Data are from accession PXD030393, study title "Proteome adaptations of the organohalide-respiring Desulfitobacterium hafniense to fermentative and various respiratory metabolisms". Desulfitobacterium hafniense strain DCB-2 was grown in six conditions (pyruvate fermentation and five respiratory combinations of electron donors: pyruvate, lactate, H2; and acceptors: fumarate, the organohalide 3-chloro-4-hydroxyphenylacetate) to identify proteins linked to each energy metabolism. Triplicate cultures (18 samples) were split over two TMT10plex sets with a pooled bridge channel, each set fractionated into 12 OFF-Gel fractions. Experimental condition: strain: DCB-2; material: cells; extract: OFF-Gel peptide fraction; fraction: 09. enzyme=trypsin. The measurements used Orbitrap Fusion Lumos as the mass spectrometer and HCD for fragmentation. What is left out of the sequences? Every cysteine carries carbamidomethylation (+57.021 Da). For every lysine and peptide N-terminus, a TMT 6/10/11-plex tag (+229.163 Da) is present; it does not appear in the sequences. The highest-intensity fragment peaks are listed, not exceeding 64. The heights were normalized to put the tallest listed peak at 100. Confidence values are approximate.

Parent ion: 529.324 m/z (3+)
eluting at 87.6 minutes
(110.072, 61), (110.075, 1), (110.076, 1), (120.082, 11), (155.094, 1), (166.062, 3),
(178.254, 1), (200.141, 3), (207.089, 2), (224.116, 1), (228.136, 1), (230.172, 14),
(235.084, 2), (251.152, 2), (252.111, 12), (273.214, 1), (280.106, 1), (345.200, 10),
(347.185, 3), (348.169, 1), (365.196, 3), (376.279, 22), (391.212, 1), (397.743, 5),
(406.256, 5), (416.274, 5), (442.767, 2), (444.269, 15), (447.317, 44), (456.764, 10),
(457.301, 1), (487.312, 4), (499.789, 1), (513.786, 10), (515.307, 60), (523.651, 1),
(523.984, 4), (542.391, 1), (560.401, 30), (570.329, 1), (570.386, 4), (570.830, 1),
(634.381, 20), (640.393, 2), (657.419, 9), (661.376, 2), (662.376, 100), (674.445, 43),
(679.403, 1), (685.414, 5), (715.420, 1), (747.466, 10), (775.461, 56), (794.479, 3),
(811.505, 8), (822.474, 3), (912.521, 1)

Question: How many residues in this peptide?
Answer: Residues: 10.

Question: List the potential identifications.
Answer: DVAFIHNLAK
P(correct): 99%
Close rivals: n/a

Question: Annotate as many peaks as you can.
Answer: 110.072 = imm H, 120.082 = imm F, 200.141 = internal NL-CO, 224.116 = internal HN-CO, 228.136 = internal NL, 230.172 = intact tag, 251.152 = internal IH, 252.111 = internal HN, 345.200 = b1, 365.196 = internal IHN, 376.279 = y1, 397.743 = y5-NH3++, 406.256 = y5++, 416.274 = a2, 444.269 = b2, 447.317 = y2, 456.764 = b6++, 487.312 = a3, 513.786 = b7++, 515.307 = b3, 523.651 = precursor-NH3+++, 542.391 = y3-H2O, 560.401 = y3, 570.329 = b8++, 570.830 = b8++ iso1, 634.381 = a4, 657.419 = y4-NH3, 662.376 = b4, 674.445 = y4, 747.466 = a5, 775.461 = b5, 794.479 = y5-NH3, 811.505 = y5, 912.521 = b6

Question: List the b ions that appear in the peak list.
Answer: b1, b2, b3, b4, b5, b6, b7 and b8.

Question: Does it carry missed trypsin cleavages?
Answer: The peptide contains none.

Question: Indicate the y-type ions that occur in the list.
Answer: y1, y2, y3, y4 and y5.